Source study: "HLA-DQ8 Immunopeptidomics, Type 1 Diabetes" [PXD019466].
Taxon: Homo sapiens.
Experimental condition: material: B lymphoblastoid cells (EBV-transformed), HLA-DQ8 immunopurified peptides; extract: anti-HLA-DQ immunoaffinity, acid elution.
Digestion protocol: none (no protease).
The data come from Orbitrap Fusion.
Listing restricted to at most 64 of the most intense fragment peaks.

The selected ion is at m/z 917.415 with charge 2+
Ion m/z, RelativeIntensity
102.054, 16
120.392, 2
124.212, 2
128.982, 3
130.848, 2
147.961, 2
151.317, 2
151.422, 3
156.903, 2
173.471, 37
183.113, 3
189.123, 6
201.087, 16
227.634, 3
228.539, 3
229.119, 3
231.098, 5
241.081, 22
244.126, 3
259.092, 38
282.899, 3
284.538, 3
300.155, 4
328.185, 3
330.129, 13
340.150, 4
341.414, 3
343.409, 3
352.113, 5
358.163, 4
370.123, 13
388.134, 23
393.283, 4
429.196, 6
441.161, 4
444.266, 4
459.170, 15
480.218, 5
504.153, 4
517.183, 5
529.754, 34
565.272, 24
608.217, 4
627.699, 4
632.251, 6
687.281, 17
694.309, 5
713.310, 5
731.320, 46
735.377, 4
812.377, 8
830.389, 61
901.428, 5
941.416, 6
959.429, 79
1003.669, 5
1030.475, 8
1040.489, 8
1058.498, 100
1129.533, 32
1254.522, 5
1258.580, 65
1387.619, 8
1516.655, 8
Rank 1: DGSEDKVVEVAEEEEVA
Match probability: 0.99
Mods: none
Elemental formula: C75H120N18O35
Bonds covered: 11 of 16
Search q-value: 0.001
Protein: Amyloid-beta precursor protein (APP, P05067)
Species: Homo sapiens
Observed mass: 1832.815 Da
Order not shown by the fragments: D1-D5, V16-A17
Identified fragments: 189.123 y2, 504.153 b5, 632.251 b6, 731.320 b7, 830.389 b8, 959.429 b9, 480.218 b9++, 1058.498 b10, 529.754 b10++, 1129.533 b11, 565.272 b11++, 1258.580 b12, 1387.619 b13, 694.309 b13++, 1516.655 b14, 300.155 y3-H2O, 429.196 y4-H2O, 687.281 y6-H2O, 713.310 b7-H2O, 812.377 b8-H2O, 941.416 b9-H2O, 1040.489 b10-H2O, 201.087 internal AE, 229.119 internal VE, 231.098 internal EE-CO, 241.081 internal EE-H2O, 259.092 internal EE, 328.185 internal VVE, 330.129 internal AEE, 340.150 internal EEV-H2O, 358.163 internal EEV, 370.123 internal EEE-H2O, 388.134 internal EEE, 459.170 internal AEEE, 102.054 imm(E)